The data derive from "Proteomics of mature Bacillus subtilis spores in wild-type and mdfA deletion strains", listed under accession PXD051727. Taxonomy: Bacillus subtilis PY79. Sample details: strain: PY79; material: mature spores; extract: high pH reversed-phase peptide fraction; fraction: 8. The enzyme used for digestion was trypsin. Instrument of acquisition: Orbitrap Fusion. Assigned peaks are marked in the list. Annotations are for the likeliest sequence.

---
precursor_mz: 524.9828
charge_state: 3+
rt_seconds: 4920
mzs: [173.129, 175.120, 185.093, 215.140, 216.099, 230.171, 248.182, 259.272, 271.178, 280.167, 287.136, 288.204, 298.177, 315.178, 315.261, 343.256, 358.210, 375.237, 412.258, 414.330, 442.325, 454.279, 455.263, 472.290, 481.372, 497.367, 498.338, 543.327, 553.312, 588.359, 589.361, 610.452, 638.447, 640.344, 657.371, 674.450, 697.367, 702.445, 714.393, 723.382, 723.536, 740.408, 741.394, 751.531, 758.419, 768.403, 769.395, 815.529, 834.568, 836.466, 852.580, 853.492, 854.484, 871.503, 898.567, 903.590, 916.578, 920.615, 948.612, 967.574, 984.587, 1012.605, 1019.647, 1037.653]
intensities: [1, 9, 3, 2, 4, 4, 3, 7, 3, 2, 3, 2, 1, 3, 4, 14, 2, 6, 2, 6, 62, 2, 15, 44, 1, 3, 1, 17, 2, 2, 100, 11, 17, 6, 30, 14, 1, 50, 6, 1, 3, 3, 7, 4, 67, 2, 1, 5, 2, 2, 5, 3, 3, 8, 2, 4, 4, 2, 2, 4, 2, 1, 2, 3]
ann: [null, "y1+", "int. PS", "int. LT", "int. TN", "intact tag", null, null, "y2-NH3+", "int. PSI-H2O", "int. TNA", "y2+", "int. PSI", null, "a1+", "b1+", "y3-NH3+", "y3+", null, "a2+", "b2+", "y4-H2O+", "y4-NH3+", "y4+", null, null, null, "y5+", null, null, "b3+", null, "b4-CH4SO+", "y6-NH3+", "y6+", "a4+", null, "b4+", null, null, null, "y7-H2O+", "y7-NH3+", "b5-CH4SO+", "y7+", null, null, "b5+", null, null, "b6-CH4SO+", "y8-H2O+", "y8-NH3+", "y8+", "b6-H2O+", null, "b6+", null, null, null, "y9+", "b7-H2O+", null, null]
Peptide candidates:
1. [TMT6plex]-LVM[Oxidation]LLTNAPSIR 0.99
Calculated mass: 1571.9272 Da | Precursor error: -0.4 ppm | Explained intensity: 88% | Cleavages seen: 11 of 11 | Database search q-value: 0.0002 | Protein: Lysine--tRNA ligase (lysS, P37477) | Measured neutral mass: 1571.927 Da